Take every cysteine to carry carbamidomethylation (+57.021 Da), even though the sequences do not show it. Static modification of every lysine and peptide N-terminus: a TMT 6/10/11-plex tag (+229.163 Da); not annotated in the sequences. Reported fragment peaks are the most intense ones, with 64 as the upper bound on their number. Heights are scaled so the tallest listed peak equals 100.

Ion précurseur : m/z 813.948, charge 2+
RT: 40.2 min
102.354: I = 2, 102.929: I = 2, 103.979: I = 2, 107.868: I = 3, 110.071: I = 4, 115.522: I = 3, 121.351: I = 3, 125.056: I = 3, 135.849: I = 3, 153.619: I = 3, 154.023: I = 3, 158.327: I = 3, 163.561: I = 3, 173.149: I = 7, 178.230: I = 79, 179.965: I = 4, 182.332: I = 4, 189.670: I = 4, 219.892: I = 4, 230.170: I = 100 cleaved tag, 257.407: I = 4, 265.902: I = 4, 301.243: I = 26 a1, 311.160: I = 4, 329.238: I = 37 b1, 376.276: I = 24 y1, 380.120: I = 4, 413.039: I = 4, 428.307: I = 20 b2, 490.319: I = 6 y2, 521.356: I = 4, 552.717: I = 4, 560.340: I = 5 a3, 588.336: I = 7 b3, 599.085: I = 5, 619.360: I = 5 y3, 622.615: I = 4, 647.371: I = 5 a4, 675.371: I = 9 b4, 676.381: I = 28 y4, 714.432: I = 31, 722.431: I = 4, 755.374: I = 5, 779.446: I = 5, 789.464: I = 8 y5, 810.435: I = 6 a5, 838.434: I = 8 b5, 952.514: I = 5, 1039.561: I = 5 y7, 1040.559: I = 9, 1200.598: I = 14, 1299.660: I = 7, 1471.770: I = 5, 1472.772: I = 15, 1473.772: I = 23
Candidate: VVCSYLGENK (prob. 0.99)
PTMs: only the fixed ones | Calculated monoisotopic mass: 1625.8853 Da | Share of listed intensity explained: 50% | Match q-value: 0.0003 | Observed mass: 1625.881 Da

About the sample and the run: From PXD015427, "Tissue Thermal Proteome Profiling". This sample is of Rattus norvegicus origin. Proteins were cut into peptides with trypsin. Acquired on Q Exactive with HCD.